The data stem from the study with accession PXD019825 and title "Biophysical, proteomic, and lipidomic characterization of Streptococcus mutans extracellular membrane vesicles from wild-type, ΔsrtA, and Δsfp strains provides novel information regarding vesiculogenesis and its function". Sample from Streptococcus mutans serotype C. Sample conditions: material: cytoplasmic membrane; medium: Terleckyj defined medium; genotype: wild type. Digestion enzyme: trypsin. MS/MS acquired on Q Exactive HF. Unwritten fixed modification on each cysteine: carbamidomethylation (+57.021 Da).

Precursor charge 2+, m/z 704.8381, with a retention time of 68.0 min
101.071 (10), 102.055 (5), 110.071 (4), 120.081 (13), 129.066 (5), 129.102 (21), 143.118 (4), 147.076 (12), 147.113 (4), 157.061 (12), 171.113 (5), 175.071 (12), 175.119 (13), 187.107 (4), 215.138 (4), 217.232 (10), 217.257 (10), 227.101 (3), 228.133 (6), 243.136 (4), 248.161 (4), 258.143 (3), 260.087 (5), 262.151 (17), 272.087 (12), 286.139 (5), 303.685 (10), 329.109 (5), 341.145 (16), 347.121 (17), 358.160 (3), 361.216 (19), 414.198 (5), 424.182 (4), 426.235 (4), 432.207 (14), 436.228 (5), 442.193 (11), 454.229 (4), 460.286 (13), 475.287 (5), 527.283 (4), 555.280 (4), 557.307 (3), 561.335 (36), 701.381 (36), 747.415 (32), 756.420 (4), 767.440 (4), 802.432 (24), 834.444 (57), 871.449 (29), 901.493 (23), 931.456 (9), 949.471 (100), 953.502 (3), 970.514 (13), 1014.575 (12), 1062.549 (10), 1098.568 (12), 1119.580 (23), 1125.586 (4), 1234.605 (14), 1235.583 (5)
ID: SSDGLN[+0.9840]SWTVVSR, 99%
Error: -1.0 ppm
Order not fixed by the main ion series: none
Peak annotations: 949.471 -> y(8) | 834.444 -> y(7) | 561.335 -> y(5) | 747.415 -> y(6) | 1119.580 -> y(10) | 361.216 -> y(3) | 347.121 -> b(4) | 262.151 -> y(2) | 1234.605 -> y(11) | 175.119 -> y(1) | 460.286 -> y(4) | 272.087 -> b(3)-H2O | 175.071 -> b(2) | 147.076 -> a(2) | 157.061 -> b(2)-H2O | 442.193 -> b(5)-H2O | 1062.549 -> y(9) | 931.456 -> y(8)-H2O | 260.087 -> internal SDG | 329.109 -> b(4)-H2O | 286.139 -> internal DGL | 171.113 -> internal GL | 143.118 -> internal GL-CO | 187.107 -> internal VS